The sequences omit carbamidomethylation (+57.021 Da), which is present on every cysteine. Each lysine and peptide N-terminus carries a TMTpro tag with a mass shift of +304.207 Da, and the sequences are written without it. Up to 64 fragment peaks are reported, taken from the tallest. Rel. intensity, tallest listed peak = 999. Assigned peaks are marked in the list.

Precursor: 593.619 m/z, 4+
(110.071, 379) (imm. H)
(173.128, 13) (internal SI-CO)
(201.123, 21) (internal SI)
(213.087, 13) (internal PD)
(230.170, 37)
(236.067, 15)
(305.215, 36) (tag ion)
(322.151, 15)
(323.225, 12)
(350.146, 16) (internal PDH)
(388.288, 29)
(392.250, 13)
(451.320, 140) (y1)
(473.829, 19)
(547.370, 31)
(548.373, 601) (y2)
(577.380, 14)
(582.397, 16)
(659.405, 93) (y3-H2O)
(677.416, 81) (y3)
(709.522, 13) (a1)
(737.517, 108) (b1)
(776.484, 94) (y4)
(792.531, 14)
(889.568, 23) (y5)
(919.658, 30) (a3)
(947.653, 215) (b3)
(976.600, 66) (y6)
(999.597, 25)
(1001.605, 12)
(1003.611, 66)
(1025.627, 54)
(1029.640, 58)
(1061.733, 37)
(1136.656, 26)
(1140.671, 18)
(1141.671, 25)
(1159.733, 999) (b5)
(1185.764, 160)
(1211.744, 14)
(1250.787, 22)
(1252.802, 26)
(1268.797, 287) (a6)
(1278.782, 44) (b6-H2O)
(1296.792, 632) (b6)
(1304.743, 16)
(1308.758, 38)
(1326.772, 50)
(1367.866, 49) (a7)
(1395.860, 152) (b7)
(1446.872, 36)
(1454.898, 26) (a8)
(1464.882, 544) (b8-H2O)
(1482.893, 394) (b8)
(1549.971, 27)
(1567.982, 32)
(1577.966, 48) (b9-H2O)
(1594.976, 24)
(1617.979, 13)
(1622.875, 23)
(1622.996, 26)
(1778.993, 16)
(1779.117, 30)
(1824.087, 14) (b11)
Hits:
- KPLPDHVSIVEPK 0.99
PTMs: only the fixed ones
Monoisotopic mass: 2370.4457 Da
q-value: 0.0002
Order not shown by the fragments: P2-L3, P4-D5

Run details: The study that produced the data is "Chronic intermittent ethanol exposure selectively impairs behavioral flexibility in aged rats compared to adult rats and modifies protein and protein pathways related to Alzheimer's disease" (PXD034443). The sample was prepared from Rattus norvegicus. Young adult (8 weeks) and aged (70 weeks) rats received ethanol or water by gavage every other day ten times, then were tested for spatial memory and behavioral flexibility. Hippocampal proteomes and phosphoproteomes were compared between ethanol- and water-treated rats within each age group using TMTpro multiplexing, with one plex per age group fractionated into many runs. Protease used: trypsin. Instrument | Q Exactive HF.